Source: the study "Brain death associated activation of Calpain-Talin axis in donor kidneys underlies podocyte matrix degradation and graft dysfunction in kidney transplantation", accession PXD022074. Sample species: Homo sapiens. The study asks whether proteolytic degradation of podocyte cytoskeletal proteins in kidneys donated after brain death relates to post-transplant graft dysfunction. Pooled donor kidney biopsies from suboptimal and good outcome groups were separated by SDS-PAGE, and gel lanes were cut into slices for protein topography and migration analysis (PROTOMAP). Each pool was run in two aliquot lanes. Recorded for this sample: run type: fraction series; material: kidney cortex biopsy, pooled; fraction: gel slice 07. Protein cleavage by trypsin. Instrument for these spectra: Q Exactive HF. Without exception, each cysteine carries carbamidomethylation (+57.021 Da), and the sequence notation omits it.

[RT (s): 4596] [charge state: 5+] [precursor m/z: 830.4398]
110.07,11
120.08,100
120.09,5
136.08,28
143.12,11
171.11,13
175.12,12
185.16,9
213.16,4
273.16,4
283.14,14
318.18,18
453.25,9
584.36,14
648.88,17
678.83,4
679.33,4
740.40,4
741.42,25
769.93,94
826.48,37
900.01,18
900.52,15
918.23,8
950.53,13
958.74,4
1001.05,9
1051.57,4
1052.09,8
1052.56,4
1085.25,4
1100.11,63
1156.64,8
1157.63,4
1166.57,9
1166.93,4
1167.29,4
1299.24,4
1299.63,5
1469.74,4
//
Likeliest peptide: LGFYGLDESDLDKVFHLPTTTFIGGQESALPLREIIR (prob. 90%)
Modifications: none
Monoisotopic mass: 4147.1630 Da
Share of listed intensity explained: 82%
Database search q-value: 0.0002
Taxon: Homo sapiens
Neutral mass: 4147.163 Da
Stretches of unproven order: L1-G2, Y4-E8, S9-H16, G25-Q26, S28-I36
Peak assignments: Imm-H = 110.07 | Imm-F = 120.08 | Imm-Y = 136.08 | a2 = 143.12 | b2 = 171.11 | y1 = 175.12 | b3 = 318.18 | y10^2+ = 584.36 | y11^2+ = 648.88 | y13^2+ = 741.42 | y14^2+ = 769.93 | y15^2+ = 826.48 | y16^2+ = 900.01 | y17^2+ = 950.53 | y18^2+ = 1001.05 | y19^2+ = 1051.57 | y19^2+ isotope = 1052.09 | y29^3+ = 1085.25 | y20^2+ = 1100.11 | y21^2+ = 1156.64 | b21-H2O^2+ = 1166.57